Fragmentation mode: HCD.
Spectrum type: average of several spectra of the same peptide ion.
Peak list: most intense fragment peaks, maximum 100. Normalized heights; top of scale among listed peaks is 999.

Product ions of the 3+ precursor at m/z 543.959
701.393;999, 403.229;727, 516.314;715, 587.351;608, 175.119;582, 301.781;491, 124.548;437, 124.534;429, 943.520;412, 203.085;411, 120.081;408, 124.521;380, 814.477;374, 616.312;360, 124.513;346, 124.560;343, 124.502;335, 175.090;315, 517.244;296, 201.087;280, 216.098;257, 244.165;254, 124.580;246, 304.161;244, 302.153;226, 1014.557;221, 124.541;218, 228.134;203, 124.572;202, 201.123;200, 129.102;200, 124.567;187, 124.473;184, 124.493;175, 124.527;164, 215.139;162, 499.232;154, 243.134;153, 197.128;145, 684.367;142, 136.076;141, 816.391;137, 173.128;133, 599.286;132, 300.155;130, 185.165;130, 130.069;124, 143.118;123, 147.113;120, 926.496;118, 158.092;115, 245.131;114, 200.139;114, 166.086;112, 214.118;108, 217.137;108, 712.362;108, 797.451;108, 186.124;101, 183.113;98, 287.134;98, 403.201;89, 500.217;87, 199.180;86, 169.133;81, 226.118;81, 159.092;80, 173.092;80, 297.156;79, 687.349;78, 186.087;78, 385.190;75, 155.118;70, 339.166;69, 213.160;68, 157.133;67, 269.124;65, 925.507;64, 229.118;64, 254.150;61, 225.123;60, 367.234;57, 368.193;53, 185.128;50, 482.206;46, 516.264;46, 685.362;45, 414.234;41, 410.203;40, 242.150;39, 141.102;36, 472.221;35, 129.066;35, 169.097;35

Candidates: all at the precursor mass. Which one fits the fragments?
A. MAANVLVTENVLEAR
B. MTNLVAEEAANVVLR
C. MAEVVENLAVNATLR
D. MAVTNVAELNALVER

Option D.

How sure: confident, 99%
Ions assigned: y1 (175.119) | y2 (304.161) | y3 (403.229) | y4 (516.314) | y5 (587.351) | y6 (701.393) | y7 (814.477) | y8 (943.520) | y9 (1014.557) | b2 (203.085) | b3 (302.153) | b4 (403.201) | b5 (517.244) | b6 (616.312) | b7 (687.349) | b8 (816.391) | y1-NH3 (158.092) | y2-NH3 (287.134) | y6-NH3 (684.367) | y7-NH3 (797.451) | y8-H2O (925.507) | y8-NH3 (926.496) | b4-H2O (385.190) | b5-H2O (499.232) | b5-NH3 (500.217) | b6-NH3 (599.286) | a2 (175.090) | int AL-CO (157.133) | int AE-CO (173.092) | int VT-CO (173.128) | int VT-H2O (183.113) | int AL (185.128) | int LV-CO (185.165) | int NA (186.087) | int NV-CO (186.124) | int LN-CO (200.139) | int AE (201.087) | int VT (201.123) | int LV (213.160) | int NV (214.118) | int EL-CO (215.139) | int TN (216.098) | int EL-H2O (225.123) | int LN (228.134) | int VE (229.118) | int EL (243.134) | int VAE (300.155) | int VTNV (414.234) | y6-NH3 iso1 (685.362)